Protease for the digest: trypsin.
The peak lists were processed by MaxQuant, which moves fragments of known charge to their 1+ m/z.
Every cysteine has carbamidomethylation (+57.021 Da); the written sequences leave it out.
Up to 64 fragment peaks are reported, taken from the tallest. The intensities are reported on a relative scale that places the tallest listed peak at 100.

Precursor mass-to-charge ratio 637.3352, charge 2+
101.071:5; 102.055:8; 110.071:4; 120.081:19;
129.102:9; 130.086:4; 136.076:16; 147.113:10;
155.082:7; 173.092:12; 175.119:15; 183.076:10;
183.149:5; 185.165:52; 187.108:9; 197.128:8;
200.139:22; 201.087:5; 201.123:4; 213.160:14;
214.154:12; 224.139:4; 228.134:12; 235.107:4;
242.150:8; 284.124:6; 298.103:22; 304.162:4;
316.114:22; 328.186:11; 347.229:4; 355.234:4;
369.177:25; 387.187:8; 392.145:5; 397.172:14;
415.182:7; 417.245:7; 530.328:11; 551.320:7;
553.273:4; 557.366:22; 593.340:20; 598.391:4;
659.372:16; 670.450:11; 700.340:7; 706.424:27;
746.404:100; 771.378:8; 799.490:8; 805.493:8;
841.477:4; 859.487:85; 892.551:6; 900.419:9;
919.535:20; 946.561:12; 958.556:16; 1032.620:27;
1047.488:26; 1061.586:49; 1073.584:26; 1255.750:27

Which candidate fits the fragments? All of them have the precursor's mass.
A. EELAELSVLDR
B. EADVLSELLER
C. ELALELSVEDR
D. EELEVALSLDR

Selected: B, EADVLSELLER. Totals of matched b and y ions: 1 for A, 12 for B, 1 for C and 1 for D.

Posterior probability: 99%
What each peak is: 746.404 [y6]; 859.487 [y7]; 1073.584 [y9]; 298.103 [b3-H2O]; 316.114 [b3]; 958.556 [y8]; 659.372 [y5]; 175.119 [y1]; 397.172 [b4-H2O]; 173.092 [a2]; 530.328 [y4]; 328.186 [internal-DVL]; 183.076 [b2-H2O]; 102.055 [a1]; 387.187 [a4]; 417.245 [y3]; 415.182 [b4]; 201.087 [b2]; 841.477 [y7-H2O]; 304.162 [y2]